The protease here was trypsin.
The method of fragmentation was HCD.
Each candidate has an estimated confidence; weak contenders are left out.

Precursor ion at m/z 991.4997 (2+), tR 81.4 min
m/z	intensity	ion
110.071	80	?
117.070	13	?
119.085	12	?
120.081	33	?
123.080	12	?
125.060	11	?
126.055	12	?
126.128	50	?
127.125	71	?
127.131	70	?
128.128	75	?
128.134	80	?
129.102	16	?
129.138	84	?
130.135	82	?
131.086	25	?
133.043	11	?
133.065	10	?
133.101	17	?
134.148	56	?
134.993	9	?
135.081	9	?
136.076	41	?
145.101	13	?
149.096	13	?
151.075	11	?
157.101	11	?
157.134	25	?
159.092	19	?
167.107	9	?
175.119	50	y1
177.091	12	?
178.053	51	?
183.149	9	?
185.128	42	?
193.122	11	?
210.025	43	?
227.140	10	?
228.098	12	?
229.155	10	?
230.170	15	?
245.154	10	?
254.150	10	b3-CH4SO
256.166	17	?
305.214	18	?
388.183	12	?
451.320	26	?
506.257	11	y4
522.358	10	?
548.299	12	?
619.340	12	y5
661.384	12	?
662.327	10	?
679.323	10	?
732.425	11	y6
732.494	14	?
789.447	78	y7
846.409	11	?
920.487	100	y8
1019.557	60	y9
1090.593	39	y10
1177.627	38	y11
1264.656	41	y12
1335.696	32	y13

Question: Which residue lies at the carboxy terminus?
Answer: It is arginine (R).

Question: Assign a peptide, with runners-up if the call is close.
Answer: GLM(ox)SEIASSAVMGLIETTR, probability 0.99

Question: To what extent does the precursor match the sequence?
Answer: We calculate m/z 991.5003, so the error is -0.6 ppm.

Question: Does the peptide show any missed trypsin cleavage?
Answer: No.

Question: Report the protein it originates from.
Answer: Isoform 2 of Enoyl-CoA hydratase domain-containing protein 2, mitochondrial (Echdc2, Q3TLP5-2, Mus musculus), residues 120 to 138.

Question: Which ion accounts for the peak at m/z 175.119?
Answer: m/z 175.119 is due to y1, that is, the last residue (R), charge 1+.